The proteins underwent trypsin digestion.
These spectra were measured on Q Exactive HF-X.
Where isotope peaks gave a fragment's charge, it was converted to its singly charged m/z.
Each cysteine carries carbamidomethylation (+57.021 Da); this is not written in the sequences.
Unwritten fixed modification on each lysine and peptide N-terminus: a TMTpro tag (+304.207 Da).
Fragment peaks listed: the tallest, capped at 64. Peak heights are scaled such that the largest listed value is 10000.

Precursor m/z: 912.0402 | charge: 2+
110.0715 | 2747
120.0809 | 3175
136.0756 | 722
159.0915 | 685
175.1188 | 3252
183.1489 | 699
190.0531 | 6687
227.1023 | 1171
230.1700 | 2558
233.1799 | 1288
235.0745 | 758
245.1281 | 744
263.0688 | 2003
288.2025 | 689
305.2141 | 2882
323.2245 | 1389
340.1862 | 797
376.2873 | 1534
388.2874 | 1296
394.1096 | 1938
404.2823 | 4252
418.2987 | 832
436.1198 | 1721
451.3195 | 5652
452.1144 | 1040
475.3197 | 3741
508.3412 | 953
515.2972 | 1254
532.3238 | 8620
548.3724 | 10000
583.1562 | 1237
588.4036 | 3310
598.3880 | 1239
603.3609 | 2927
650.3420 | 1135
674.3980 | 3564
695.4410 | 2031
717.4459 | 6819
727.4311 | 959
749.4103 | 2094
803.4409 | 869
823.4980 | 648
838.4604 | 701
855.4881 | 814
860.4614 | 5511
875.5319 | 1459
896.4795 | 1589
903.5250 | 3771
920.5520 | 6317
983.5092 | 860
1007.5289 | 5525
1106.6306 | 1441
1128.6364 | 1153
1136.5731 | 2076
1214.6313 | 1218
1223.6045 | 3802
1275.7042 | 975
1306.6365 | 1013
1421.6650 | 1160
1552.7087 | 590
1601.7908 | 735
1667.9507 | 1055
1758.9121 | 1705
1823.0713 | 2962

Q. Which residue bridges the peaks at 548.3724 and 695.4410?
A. Taking the difference yields 147.0686, in agreement with phenylalanine (F), residue mass 147.0684.

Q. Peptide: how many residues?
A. 11 amino acid residues.

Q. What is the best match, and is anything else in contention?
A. VAIEWPGAFPK (0.99)

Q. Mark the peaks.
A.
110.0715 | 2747 [n/a]
120.0809 | 3175 [immonium F]
136.0756 | 722 [n/a]
159.0915 | 685 [immonium W]
175.1188 | 3252 [n/a]
183.1489 | 699 [n/a]
190.0531 | 6687 [n/a]
227.1023 | 1171 [n/a]
230.1700 | 2558 [n/a]
233.1799 | 1288 [n/a]
235.0745 | 758 [n/a]
245.1281 | 744 [n/a]
263.0688 | 2003 [n/a]
288.2025 | 689 [n/a]
305.2141 | 2882 [intact tag]
323.2245 | 1389 [n/a]
340.1862 | 797 [n/a]
376.2873 | 1534 [a1]
388.2874 | 1296 [n/a]
394.1096 | 1938 [n/a]
404.2823 | 4252 [b1]
418.2987 | 832 [n/a]
436.1198 | 1721 [n/a]
451.3195 | 5652 [y1]
452.1144 | 1040 [n/a]
475.3197 | 3741 [b2]
508.3412 | 953 [n/a]
515.2972 | 1254 [n/a]
532.3238 | 8620 [n/a]
548.3724 | 10000 [y2]
583.1562 | 1237 [n/a]
588.4036 | 3310 [b3]
598.3880 | 1239 [n/a]
603.3609 | 2927 [n/a]
650.3420 | 1135 [n/a]
674.3980 | 3564 [n/a]
695.4410 | 2031 [y3]
717.4459 | 6819 [b4]
727.4311 | 959 [n/a]
749.4103 | 2094 [n/a]
803.4409 | 869 [n/a]
823.4980 | 648 [y5]
838.4604 | 701 [n/a]
855.4881 | 814 [n/a]
860.4614 | 5511 [n/a]
875.5319 | 1459 [a5]
896.4795 | 1589 [n/a]
903.5250 | 3771 [b5]
920.5520 | 6317 [y6]
983.5092 | 860 [n/a]
1007.5289 | 5525 [n/a]
1106.6306 | 1441 [y7]
1128.6364 | 1153 [b8]
1136.5731 | 2076 [n/a]
1214.6313 | 1218 [n/a]
1223.6045 | 3802 [n/a]
1275.7042 | 975 [b9]
1306.6365 | 1013 [n/a]
1421.6650 | 1160 [n/a]
1552.7087 | 590 [n/a]
1601.7908 | 735 [n/a]
1667.9507 | 1055 [n/a]
1758.9121 | 1705 [n/a]
1823.0713 | 2962 [parent]

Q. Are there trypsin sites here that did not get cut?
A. Missed cleavages: none.

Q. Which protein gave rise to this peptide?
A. Engulfment and cell motility protein 1 (LOC103056635, A0A9F2W8U5), residues 10 to 20.

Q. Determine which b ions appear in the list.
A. b1, b2, b3, b4, b5, b8 and b9.

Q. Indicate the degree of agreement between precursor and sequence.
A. Theoretical m/z 912.0392; mass error +1.1 ppm.